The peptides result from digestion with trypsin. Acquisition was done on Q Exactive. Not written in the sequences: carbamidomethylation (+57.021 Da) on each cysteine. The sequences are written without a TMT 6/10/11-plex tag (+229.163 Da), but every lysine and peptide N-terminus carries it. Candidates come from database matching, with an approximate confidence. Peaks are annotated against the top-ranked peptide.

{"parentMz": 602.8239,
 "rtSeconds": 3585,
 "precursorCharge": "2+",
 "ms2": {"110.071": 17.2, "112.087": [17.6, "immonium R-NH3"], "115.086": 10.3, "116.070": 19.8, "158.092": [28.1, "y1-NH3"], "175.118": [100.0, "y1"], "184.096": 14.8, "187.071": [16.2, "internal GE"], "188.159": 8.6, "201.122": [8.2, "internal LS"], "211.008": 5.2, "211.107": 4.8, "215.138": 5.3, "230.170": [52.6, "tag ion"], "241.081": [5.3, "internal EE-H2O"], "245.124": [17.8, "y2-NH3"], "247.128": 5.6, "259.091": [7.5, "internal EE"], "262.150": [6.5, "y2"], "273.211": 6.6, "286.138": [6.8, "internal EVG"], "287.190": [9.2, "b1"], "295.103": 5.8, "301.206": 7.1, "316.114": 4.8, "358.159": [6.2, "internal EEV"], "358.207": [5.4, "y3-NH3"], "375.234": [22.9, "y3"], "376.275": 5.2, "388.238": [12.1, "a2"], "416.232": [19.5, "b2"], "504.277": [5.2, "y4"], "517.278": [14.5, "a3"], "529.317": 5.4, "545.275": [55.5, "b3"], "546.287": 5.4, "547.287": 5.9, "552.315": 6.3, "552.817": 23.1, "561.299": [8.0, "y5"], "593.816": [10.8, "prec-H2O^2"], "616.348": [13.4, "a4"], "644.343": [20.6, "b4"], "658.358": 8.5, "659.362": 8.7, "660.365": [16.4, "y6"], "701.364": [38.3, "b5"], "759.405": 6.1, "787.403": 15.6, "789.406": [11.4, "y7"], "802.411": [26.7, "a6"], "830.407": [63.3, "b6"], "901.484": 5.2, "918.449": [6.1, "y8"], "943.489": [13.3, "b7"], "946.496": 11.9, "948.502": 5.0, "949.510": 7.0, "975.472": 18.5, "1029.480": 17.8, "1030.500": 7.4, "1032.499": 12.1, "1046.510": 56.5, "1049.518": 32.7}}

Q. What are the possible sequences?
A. GEEVGELSR (99%)

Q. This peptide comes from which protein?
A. 2',3'-cyclic-nucleotide 3'-phosphodiesterase (CNP, P09543), residues 361 to 369.

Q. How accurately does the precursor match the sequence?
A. A theoretical m/z of 602.8222 puts the error at +2.8 ppm.